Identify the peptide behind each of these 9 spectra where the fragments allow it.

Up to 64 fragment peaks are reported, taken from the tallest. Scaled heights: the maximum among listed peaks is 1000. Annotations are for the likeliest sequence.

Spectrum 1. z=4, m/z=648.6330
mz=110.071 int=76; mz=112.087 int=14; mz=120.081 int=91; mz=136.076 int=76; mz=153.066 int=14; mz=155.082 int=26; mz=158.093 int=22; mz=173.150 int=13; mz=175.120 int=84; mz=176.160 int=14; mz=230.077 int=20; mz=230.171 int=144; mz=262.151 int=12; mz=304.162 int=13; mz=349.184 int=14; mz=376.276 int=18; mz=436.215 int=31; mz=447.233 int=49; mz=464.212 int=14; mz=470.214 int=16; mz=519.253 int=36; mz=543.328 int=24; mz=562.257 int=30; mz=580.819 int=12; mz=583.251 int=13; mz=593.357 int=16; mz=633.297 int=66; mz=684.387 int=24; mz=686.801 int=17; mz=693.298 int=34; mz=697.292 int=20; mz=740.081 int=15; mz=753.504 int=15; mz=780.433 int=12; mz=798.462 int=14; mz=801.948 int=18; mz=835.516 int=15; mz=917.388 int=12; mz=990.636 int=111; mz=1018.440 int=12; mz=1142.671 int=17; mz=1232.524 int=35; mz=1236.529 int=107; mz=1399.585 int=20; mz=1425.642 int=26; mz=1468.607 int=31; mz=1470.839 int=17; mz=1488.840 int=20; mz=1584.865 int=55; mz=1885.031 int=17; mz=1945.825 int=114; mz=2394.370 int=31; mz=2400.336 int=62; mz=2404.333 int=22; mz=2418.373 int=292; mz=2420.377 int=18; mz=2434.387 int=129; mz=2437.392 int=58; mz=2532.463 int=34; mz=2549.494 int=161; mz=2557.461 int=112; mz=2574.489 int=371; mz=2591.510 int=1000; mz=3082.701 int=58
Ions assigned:
y1 376.276
y5 990.636
y10 1488.840
y11^2+ 801.948
y10-H2O 1470.839
b7-H2O^2+ 543.328
b12-NH3 1584.865
prec 2591.510
Imm-R-NH3 112.087
intact tag 230.171
Call: (tmt)-RRPRPPNAPSQDGK(tmt)EAK(tmt) (confidence 90%)
Modified residues: a TMT 6/10/11-plex tag on the N-terminus, a TMT 6/10/11-plex tag on K14 and a TMT 6/10/11-plex tag on K17
Molecular formula: C103[13C]12H194N33[15N]3O31
Calculated monoisotopic mass: 2590.5024 Da
Intensity explained: 35%

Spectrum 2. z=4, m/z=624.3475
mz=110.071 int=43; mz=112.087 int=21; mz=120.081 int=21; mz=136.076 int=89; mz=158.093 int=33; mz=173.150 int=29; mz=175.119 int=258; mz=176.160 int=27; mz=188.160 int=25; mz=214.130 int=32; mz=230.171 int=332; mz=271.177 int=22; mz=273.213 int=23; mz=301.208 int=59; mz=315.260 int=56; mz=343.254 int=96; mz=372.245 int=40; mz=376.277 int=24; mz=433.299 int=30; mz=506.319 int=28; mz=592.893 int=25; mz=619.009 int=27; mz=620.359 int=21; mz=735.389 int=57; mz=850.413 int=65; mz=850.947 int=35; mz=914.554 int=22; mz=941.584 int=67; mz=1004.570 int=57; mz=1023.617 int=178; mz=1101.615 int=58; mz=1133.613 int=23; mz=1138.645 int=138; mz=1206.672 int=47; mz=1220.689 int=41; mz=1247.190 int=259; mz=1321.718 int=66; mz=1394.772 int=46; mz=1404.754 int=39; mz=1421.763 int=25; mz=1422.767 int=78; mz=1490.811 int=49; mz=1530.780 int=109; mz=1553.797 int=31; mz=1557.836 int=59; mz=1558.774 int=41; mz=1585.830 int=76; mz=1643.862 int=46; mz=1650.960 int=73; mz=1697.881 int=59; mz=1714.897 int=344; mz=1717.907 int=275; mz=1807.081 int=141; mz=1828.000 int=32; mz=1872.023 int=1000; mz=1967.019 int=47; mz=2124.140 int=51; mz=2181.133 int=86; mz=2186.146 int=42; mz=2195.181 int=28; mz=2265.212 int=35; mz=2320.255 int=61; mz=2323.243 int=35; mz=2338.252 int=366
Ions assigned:
y1 175.119
y7 1004.570
y8 1133.613
y11 1553.797
b1 301.208
b2 372.245
b5 941.584
b6 1101.615
b9 1490.811
b15 2320.255
y1-NH3 158.093
a1 273.213
Imm-R-NH3 112.087
Imm-F 120.081
intact tag 230.171
Call: (tmt)-AAPK(tmt)DC(cam)FIEVNSK(tmt)GDR (confidence 90%)
Modified residues: a TMT 6/10/11-plex tag on the N-terminus, a TMT 6/10/11-plex tag on K4, carbamidomethylation on C6 and a TMT 6/10/11-plex tag on K13
Molecular formula: C100[13C]12H183N26[15N]3O32S
Calculated monoisotopic mass: 2493.3618 Da
Intensity explained: 20%

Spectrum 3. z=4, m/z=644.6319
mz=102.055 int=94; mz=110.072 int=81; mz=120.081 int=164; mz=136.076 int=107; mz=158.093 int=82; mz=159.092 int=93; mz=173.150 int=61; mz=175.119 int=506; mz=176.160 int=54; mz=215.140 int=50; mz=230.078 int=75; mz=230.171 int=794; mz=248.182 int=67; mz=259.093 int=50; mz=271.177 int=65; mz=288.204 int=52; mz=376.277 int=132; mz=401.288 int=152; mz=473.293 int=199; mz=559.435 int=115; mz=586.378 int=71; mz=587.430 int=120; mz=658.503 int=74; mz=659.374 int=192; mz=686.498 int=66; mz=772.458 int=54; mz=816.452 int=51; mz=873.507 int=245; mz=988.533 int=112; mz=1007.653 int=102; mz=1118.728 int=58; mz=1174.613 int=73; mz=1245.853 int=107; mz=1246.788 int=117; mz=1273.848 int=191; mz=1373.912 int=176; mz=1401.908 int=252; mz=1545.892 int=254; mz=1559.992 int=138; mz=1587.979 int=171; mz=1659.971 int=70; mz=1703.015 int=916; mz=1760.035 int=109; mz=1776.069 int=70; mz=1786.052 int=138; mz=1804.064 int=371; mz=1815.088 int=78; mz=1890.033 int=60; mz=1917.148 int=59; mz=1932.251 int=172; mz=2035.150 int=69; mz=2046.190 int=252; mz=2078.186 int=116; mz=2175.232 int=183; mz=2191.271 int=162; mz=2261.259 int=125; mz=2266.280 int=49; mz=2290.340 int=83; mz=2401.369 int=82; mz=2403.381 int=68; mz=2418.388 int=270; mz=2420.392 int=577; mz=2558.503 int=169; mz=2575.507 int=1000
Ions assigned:
y1 175.119
y2 288.204
y3 401.288
y5 659.374
y6 772.458
y7 873.507
y8 988.533
y9 1174.613
y13 1890.033
b1 587.430
b2 686.498
b5 1273.848
b6 1401.908
b7 1587.979
b8 1703.015
b9 1804.064
b10 1917.148
b11 2046.190
b12 2175.232
y1-NH3 158.093
y2-NH3 271.177
b9-H2O 1786.052
a1 559.435
a2 658.503
a5 1245.853
a6 1373.912
a7 1559.992
a9 1776.069
prec 2575.507
int(TI) 215.140
int(EE) 259.093
Imm-E 102.055
Imm-W 159.092
intact tag 230.171
Call: (tmt)-K(tmt)VTK(tmt)EQWDTIEELIR (confidence 99%)
Modified residues: a TMT 6/10/11-plex tag on the N-terminus, a TMT 6/10/11-plex tag on K1 and a TMT 6/10/11-plex tag on K4
Molecular formula: C108[13C]12H198N25[15N]3O33
Calculated monoisotopic mass: 2574.4990 Da
Intensity explained: 65%

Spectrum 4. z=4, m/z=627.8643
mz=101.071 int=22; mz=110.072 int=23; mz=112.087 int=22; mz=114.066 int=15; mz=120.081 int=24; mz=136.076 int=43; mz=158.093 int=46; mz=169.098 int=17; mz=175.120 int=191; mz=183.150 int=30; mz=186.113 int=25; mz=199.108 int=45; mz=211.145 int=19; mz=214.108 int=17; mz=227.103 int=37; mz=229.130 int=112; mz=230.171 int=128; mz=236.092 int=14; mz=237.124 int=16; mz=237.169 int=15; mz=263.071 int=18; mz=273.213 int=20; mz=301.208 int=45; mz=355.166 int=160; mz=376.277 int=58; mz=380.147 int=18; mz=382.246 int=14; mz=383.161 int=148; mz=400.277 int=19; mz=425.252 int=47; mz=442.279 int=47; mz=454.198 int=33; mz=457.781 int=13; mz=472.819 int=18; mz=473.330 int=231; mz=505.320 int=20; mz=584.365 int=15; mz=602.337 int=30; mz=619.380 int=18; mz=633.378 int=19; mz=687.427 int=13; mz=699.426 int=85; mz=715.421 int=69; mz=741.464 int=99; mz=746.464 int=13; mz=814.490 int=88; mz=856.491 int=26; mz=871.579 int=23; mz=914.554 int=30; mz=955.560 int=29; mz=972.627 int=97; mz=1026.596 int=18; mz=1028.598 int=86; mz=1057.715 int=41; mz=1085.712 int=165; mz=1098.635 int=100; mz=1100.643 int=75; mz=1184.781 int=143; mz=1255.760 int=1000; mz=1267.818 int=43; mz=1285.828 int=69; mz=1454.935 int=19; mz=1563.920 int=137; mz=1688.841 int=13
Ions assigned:
y1 376.277
y2 473.330
y2^2+ 237.169
y4 699.426
b4 871.579
b5 972.627
b6 1085.712
b7 1184.781
b8 1285.828
b10 1563.920
y3-H2O 584.365
b8-H2O 1267.818
a6 1057.715
int(TYD) 380.147
Imm-Y 136.076
intact tag 230.171
Call: (tmt)-K(tmt)GINTLVTYDM(ox)VPEPK(tmt) (confidence 98%)
Modified residues: a TMT 6/10/11-plex tag on the N-terminus, a TMT 6/10/11-plex tag on K1, oxidation on M11 and a TMT 6/10/11-plex tag on K16
Molecular formula: C105[13C]12H193N22[15N]3O32S
Calculated monoisotopic mass: 2507.4278 Da
Intensity explained: 30%

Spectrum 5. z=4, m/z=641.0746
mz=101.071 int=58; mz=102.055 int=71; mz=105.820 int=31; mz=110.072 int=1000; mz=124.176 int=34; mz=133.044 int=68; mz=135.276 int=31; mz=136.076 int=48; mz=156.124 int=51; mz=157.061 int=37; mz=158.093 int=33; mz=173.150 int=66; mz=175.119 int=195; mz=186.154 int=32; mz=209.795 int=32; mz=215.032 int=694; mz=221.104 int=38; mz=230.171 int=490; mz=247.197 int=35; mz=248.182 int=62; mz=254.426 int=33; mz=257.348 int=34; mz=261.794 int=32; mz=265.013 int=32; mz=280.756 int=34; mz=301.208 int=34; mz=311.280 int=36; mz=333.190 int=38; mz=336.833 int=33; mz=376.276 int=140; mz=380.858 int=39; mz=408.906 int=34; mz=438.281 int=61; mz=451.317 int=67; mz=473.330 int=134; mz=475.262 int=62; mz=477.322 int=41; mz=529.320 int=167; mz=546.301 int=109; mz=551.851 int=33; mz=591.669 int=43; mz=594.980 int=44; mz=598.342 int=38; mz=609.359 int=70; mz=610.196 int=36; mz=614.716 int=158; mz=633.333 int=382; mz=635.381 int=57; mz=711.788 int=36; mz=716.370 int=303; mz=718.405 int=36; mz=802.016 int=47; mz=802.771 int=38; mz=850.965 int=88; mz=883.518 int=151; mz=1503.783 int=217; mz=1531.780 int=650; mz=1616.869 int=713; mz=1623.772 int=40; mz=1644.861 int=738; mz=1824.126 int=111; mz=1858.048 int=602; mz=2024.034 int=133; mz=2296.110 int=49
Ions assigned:
y1 175.119
y3 333.190
y5 475.262
y6 546.301
y7 633.333
b1 301.208
b3 529.320
b12 1531.780
b13 1644.861
y1-NH3 158.093
y8-CH4SO 716.370
a12 1503.783
a13 1616.869
Imm-Q 101.071
Imm-H 110.072
Imm-C(cam) 133.044
intact tag 230.171
Call: (tmt)-ALDC(cam)SSSIRQPSLHM(ox)SAAAASR (confidence 90%)
Modified residues: a TMT 6/10/11-plex tag on the N-terminus, carbamidomethylation on C4 and oxidation on M15
Molecular formula: C101[13C]4H178N33[15N]O36S2
Calculated monoisotopic mass: 2560.2689 Da
Intensity explained: 58%

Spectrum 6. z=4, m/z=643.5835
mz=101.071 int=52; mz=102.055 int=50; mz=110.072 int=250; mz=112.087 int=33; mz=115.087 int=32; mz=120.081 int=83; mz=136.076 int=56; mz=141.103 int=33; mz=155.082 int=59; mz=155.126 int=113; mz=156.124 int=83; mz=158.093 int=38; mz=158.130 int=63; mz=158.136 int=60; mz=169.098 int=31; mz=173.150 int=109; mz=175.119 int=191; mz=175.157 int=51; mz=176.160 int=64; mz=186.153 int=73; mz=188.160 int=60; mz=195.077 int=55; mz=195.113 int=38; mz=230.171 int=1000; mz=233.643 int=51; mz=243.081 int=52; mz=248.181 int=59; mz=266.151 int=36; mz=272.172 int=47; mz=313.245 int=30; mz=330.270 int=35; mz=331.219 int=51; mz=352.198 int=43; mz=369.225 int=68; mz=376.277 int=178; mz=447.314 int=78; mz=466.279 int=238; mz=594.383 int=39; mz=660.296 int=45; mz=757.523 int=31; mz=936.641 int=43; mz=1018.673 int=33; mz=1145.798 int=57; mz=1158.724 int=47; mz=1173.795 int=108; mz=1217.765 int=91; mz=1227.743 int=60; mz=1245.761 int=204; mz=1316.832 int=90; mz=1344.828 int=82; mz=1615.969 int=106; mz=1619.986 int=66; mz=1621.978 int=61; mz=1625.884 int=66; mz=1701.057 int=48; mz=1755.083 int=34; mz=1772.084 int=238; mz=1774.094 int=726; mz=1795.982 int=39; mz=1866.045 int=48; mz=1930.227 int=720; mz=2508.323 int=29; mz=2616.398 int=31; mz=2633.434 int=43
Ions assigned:
y1 175.119
b7 1158.724
b8 1245.761
b9 1344.828
y1-NH3 158.093
y6-CH4SO 660.296
b8-H2O 1227.743
a1 102.055
a8 1217.765
a9 1316.832
Imm-Q 101.071
Imm-R-NH3 112.087
intact tag 230.171
Call: (ac)-SK(tmt)K(tmt)ISGGSVVEM(ox)QGDEM(ox)TR (confidence 60%)

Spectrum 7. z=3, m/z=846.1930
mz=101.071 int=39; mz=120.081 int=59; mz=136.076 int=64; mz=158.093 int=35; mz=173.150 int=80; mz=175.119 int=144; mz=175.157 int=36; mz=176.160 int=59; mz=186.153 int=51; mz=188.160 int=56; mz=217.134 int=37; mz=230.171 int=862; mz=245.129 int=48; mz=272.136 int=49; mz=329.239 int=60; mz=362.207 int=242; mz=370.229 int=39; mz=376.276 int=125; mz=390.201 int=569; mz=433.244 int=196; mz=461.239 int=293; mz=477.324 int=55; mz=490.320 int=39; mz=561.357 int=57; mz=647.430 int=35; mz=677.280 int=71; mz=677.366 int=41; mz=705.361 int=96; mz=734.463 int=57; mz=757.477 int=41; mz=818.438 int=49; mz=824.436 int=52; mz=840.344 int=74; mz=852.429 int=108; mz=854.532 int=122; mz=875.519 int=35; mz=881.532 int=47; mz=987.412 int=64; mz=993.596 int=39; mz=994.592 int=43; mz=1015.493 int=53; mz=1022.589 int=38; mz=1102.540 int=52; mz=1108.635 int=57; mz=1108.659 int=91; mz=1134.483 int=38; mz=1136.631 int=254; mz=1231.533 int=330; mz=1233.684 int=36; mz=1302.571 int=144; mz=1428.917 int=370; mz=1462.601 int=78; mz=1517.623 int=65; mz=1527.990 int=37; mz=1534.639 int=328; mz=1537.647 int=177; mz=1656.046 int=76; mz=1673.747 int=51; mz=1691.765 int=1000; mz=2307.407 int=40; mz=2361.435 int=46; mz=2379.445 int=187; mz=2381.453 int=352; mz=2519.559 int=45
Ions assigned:
y1 376.276
y2 477.324
y4 647.430
y5 734.463
y6 881.532
y8 1108.659
b8 1428.917
b9 1527.990
b10 1656.046
Imm-Q 101.071
Imm-F 120.081
intact tag 230.171
Call: (tmt)-AAGK(tmt)GK(tmt)LDVQFSGLTK(tmt) (confidence 90%)
Modified residues: a TMT 6/10/11-plex tag on the N-terminus, a TMT 6/10/11-plex tag on K4, a TMT 6/10/11-plex tag on K6 and a TMT 6/10/11-plex tag on K16
Molecular formula: C104[13C]16H202N24[15N]4O30
Calculated monoisotopic mass: 2535.5560 Da
Intensity explained: 23%

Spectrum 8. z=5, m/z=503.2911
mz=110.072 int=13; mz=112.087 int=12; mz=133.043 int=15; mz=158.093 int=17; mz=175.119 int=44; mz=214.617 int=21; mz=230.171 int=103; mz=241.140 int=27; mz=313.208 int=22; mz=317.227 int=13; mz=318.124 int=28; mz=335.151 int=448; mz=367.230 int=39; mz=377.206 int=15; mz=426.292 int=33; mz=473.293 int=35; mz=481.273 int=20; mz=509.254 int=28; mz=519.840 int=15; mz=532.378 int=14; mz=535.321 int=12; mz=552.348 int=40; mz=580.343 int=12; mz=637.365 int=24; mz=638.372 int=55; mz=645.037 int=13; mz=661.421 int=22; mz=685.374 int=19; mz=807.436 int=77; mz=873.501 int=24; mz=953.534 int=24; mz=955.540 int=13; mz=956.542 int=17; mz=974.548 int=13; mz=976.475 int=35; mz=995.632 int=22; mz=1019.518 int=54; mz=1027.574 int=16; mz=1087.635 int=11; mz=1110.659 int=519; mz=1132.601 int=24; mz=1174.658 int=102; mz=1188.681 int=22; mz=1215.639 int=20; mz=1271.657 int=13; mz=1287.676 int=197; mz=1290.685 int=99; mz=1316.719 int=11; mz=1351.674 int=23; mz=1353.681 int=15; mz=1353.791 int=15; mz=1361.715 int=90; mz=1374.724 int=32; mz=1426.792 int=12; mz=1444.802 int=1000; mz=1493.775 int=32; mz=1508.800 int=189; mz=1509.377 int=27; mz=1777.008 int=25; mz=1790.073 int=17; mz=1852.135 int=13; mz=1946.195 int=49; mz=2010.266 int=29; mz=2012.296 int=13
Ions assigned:
y1 175.119
y2 532.378
y3 661.421
y5 873.501
y6 974.548
y7 1087.635
y8 1188.681
y11 1777.008
y13^3+ 645.037
b1 367.230
b2 481.273
b2^2+ 241.140
b3 580.343
b4 637.365
y1-NH3 158.093
y6-H2O 956.542
y7-H2O^2+ 535.321
a3 552.348
Imm-H 110.072
Imm-R-NH3 112.087
Imm-C(cam) 133.043
intact tag 230.171
Call: (tmt)-HNVGVK(tmt)C(cam)ATITPDEK(tmt)R (confidence 90%)
Modified residues: a TMT 6/10/11-plex tag on the N-terminus, a TMT 6/10/11-plex tag on K6, carbamidomethylation on C7 and a TMT 6/10/11-plex tag on K15
Molecular formula: C100[13C]12H189N28[15N]3O31S
Calculated monoisotopic mass: 2511.4200 Da
Intensity explained: 13%

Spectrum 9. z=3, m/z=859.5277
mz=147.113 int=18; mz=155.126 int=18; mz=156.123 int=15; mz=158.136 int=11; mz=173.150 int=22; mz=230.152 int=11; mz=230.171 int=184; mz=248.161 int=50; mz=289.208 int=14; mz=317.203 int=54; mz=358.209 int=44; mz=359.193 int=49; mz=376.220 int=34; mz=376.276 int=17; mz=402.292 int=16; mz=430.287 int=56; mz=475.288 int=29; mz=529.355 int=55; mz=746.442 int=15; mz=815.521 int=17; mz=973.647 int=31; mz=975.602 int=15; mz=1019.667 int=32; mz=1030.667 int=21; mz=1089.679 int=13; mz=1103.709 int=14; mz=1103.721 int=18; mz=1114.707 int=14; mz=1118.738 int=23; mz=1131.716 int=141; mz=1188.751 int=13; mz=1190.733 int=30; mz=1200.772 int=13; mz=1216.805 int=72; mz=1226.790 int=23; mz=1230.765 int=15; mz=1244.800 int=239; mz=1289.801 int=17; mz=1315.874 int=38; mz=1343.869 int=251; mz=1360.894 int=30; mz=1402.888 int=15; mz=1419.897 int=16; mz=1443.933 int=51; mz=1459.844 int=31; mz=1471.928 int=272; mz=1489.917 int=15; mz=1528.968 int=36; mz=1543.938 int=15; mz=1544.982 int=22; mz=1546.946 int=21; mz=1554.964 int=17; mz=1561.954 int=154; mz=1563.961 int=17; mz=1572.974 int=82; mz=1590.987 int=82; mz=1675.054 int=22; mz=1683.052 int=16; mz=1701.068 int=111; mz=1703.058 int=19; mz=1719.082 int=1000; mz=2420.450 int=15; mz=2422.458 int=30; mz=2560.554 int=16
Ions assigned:
y1 376.276
b5 1019.667
b6 1118.738
b8 1343.869
y4-H2O^2+ 430.287
intact tag 230.171
Call: (tmt)-ATFIK(tmt)VPQNQNGK(tmt)SK(tmt) (confidence 90%)
Modified residues: a TMT 6/10/11-plex tag on the N-terminus, a TMT 6/10/11-plex tag on K5, a TMT 6/10/11-plex tag on K13 and a TMT 6/10/11-plex tag on K15
Molecular formula: C105[13C]16H202N26[15N]4O30
Calculated monoisotopic mass: 2575.5621 Da
Intensity explained: 15%

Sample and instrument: The sample was sourced from Homo sapiens. The proteins were cleaved with trypsin. The data come from Q Exactive HF-X. Fragments with a clear isotope pattern were recalculated as singly charged ions.